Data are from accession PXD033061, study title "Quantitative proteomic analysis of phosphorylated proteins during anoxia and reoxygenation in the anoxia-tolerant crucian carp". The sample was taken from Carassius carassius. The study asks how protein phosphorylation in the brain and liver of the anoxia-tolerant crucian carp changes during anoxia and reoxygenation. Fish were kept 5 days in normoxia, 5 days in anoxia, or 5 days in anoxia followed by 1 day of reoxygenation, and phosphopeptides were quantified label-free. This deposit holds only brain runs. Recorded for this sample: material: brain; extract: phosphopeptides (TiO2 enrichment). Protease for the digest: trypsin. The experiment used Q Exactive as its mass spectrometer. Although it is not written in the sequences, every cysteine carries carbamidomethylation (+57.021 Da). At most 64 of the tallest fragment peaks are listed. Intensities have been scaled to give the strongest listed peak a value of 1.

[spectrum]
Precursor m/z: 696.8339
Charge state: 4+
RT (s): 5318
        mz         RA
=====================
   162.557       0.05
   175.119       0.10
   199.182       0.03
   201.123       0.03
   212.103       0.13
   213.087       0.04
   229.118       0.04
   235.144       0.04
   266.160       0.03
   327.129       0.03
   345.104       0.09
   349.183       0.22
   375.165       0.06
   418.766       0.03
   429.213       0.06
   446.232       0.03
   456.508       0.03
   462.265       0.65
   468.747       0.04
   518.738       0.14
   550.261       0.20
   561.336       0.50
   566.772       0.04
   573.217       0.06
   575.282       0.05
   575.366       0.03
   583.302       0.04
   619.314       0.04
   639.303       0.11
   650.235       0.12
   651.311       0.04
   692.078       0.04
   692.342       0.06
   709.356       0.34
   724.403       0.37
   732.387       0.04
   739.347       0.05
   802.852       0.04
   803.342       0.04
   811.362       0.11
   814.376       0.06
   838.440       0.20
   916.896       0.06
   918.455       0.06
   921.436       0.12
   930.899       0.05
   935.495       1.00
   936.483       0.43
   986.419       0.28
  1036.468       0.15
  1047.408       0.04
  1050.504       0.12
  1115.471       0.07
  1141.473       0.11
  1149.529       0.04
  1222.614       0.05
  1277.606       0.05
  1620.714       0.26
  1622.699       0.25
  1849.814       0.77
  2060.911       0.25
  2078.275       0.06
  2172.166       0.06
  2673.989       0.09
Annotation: 175.119 y1 +R, 349.183 y3 +SS, 462.265 y4 +L, 561.336 y5 +V, 724.403 y6 +Y, 838.440 y7 +N, 935.495 y8 +P, 266.160 b2 +HK, 709.356 b6, 921.436 b8 +PD, 1036.468 b9 +N[Deamidated], 518.738 b9^2, 575.282 b10^2 +L, 1277.606 b11 +Q, 639.303 b11^2, 811.362 b15^2, 1849.814 b17 +LD, 2060.911 b19 +PN, 918.455 y8-NH3, 566.772 b10-NH3^2, 802.852 b15-NH3^2, 916.896 b17-NH3^2, 201.123 int(LS), 212.103 int(NP), 213.087 int(PD), 229.118 int(DL), 327.129 int(NPD), 345.104 int(GGDD), 375.165 int(PNY)
Sequence: HKTDLNPDN[Deamidated]LQGGDDLDPNYVLSSR (98%)
Chemical formula: C117H182N34O45
Theoretical neutral mass: 2783.2998 Da
Explained intensity: 66%
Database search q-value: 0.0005
Stretches of unproven order: H1-K2, T3-N6, P7-D8, G12-D15, L16-D17